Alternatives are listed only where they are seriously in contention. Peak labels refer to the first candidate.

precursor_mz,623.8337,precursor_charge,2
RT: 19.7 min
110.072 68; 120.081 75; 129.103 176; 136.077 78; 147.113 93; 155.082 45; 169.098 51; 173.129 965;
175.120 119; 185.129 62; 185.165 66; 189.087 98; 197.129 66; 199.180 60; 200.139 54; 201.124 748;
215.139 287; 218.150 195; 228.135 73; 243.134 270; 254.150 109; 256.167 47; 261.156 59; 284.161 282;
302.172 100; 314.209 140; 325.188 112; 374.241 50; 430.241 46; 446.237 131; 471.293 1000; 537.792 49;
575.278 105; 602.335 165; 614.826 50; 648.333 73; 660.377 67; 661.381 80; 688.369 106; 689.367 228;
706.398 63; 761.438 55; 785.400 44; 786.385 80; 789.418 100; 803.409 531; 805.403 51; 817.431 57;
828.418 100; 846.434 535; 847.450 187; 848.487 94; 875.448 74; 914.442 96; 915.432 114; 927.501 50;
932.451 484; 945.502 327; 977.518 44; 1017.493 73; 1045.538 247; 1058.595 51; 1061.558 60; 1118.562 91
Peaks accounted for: 147.113 [y1], 261.156 [y3], 446.237 [y5], 575.278 [y6], 688.369 [y7], 789.418 [y8], 846.434 [y9], 945.502 [y10], 1058.595 [y11], 189.087 [b2], 302.172 [b3], 129.103 [y1-H2O], 828.418 [y9-H2O], 284.161 [b3-H2O], 614.826 [precursor-H2O++]
Top candidate: TSIVGTLEGQGGK 0.99
Modifications: none
Chemical formula: C52H91N15O20
Monoisotopic mass: 1245.6565 Da
Explained intensity: 23%
Bonds covered: 9 of 12
Protein: AsmA protein (VC_1039, Q9KT66)
Residues: 623-635
Taxon: Vibrio cholerae
Measured neutral mass: 1245.653 Da
Probably mixed in: SLLENSMPGVAK (2+, m/z 623.33): 201.124 [b2], 218.150 [y2], 314.209 [b3], 374.241 [y4], 471.293 [y5], 602.335 [y6], 689.367 [y7], 803.409 [y8], 932.451 [y9], 1045.538 [y10]

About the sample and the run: The sample was sourced from Vibrio cholerae O1 biovar El Tor str. N16961. Membrane fractions of Vibrio cholerae wild type, a glpG deletion mutant and an rssP insertion mutant were compared by label-free proteomics. The aim was to find proteins that need the rhomboid proteases GlpG or RssP for membrane localization. Experimental condition: strain: N16961; material: membrane fraction; fraction: gel band 10. Proteins were subjected to digestion with trypsin. The spectra were recorded on Orbitrap Fusion Lumos.